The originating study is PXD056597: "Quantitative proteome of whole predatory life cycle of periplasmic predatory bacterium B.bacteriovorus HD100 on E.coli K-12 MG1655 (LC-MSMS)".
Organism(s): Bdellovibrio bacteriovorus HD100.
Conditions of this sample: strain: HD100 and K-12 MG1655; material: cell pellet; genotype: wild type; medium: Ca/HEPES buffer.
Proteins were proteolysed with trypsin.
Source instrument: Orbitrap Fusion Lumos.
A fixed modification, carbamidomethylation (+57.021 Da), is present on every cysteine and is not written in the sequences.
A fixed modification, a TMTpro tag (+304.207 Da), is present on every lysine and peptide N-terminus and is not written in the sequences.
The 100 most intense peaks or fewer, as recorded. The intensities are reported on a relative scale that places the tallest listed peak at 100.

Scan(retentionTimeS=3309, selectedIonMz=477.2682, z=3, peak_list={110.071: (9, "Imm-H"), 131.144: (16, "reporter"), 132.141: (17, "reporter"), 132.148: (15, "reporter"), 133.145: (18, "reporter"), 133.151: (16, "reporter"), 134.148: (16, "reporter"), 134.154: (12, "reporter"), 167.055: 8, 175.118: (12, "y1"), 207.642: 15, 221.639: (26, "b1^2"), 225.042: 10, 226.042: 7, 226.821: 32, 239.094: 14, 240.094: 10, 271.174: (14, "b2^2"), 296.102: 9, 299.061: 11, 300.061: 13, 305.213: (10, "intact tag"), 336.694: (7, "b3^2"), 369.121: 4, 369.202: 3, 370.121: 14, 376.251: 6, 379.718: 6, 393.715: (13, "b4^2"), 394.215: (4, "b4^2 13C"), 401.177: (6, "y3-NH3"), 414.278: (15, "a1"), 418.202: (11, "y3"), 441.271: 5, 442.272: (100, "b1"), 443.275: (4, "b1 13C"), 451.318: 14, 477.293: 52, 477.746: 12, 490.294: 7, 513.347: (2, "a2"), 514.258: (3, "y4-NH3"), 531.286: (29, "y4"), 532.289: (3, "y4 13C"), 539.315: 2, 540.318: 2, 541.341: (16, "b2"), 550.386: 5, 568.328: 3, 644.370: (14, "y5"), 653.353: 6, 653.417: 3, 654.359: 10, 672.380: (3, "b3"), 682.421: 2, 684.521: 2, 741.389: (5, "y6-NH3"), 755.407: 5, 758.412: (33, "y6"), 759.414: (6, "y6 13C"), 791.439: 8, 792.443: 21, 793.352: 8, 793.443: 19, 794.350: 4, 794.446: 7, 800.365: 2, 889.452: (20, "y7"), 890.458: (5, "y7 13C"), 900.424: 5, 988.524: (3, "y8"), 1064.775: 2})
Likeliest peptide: HVMNILNER (confident)
Monoisotopic mass: 1428.7832 Da; Bond coverage: 7 of 8; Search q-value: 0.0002; Protein: Uncharacterized protein (Bd1411, Q6MN51); Location: 106-114; Protein's organism: Bdellovibrio bacteriovorus; Precursor neutral mass: 1428.783 Da